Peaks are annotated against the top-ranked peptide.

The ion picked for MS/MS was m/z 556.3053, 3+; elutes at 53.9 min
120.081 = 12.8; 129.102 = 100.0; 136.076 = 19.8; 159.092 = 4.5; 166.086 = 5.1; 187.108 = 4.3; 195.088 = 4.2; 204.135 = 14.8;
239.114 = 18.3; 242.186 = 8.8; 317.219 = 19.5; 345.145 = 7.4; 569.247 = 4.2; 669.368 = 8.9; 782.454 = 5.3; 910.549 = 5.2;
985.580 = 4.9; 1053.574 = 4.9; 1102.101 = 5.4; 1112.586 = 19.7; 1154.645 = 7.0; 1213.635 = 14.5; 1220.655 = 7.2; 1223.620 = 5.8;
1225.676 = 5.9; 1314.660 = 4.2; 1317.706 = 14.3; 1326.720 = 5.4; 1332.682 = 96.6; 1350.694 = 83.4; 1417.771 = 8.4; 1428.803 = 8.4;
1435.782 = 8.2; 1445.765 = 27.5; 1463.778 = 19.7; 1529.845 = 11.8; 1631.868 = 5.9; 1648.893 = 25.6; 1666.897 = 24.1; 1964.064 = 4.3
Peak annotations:
* 1332.682 = b12-H2O
* 1350.694 = b12
* 1445.765 = b13-H2O
* 1666.897 = prec
* 1463.778 = b13
* 317.219 = y3
* 239.114 = b2
* 204.135 = y2
* 1529.845 = y14
* 242.186 = int LK
* 1428.803 = y13
* 1435.782 = a13
* 910.549 = y8-H2O
* 985.580 = y9
* 159.092 = imm(W)
* 187.108 = y2-NH3
* 569.247 = b5
Candidate sequences: {"HTGSWIGLRNLDLKG": "90%"}
Chemical formula: C74H119N23O21; Calculated monoisotopic mass: 1665.8951 Da; Intensity explained: 55%; Bond coverage: 6 of 14; Protein: Low affinity immunoglobulin epsilon Fc receptor (FCER2, P06734); Protein positions: 216-230; Observed mass: 1665.894 Da; Order not fixed by the main ion series: G3-W5, G7-D12, K14-G15

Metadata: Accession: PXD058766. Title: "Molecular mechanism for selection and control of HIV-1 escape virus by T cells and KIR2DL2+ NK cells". The study's record names Homo sapiens and Human immunodeficiency virus 1. Peptides analyzed as is, no protease digest. Source instrument: Q Exactive HF.